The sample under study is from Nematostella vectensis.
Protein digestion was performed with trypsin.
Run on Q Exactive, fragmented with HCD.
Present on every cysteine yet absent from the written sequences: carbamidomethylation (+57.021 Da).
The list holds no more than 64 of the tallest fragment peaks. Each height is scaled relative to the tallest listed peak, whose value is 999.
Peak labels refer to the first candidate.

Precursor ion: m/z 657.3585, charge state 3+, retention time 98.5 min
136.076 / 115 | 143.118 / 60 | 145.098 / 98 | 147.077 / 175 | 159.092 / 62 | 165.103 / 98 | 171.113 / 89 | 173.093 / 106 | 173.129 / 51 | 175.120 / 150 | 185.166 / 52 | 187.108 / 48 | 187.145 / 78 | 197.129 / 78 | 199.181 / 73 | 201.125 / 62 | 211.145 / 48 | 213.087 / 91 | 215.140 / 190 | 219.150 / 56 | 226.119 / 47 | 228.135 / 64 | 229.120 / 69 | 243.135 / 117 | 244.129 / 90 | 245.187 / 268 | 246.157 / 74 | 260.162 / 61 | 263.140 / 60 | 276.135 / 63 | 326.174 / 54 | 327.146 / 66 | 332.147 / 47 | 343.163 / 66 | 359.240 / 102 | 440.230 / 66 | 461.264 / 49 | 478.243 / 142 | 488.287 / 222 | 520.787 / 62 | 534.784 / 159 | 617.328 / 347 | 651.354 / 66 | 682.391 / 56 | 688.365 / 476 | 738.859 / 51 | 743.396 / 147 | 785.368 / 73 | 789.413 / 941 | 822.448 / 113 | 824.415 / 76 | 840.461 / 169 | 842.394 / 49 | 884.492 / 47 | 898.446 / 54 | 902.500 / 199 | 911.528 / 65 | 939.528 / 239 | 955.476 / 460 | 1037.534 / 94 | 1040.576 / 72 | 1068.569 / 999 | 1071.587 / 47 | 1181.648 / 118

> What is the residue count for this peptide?
The peptide is 18 residues long.

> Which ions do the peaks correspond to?
175.12  y1 +R
246.16  y2 +A
359.24  y3 +I
488.29  y4 +E
617.33  y5 +E
688.37  y6 +A
789.41  y7 +T
902.50  y8 +L
171.11  b2 +LG
743.40  b7
955.48  b9 +PD
478.24  b9^2
1068.57  b10 +L
534.78  b10^2
1181.65  b11 +L
884.49  y8-H2O
143.12  a2
651.35  parent-H2O^3
145.10  int(TA-CO)
173.09  int(TA)
187.15  int(LT-CO)
197.13  int(LT-H2O)
201.13  int(ID-CO)
213.09  int(DP)
215.14  int(LT)
229.12  int(ID)
243.14  int(EI)
244.13  int(DK)
326.17  int(PDL)

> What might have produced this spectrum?
LGIDKTDPDLLTAEEIAR
Reliability: 0.99

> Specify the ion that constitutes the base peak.
The ion at m/z 1068.569 is b10, corresponding to the first 10 residues (LGIDKTDPDL), charge 1+.

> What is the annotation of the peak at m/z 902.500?
You are looking at y8 at m/z 902.500, which corresponds to the last 8 residues (LTAEEIAR), charge 1+.

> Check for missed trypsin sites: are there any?
1, located after K5.

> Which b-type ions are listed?
b2, b7, b9, b10 and b11.